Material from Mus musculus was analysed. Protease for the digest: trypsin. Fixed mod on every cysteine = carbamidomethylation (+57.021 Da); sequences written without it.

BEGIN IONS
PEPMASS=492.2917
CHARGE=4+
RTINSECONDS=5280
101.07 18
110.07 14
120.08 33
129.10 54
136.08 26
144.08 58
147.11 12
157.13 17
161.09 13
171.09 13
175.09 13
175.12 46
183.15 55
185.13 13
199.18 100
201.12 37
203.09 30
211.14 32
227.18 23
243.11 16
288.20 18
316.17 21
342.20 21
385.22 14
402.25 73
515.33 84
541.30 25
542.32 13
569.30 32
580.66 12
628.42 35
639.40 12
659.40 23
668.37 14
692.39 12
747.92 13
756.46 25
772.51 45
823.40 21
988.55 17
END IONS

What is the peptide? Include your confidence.
LIDLKDKQQQQLLNLR
Confidence: 99%

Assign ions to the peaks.
* 199.18 = a2
* 515.33 = y4
* 402.25 = y3
* 175.12 = y1
* 628.42 = y5
* 227.18 = b2
* 342.20 = b3
* 101.07 = imm. Q
* 288.20 = y2
* 385.22 = y3-NH3
* 747.92 = y12-NH3 2+
* 542.32 = y13 3+
* 580.66 = y14 3+
* 692.39 = y11 2+

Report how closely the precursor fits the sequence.
Taking 492.2916 as the calculated m/z, the error equals +0.3 ppm.

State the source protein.
1-phosphatidylinositol 4,5-bisphosphate phosphodiesterase beta-1 (Plcb1, Q9Z1B3), residues 1005 to 1020; it is shared, with other genes numbering 1.

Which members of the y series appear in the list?
y1, y2, y3, y4, y5, y11, y13 and y14.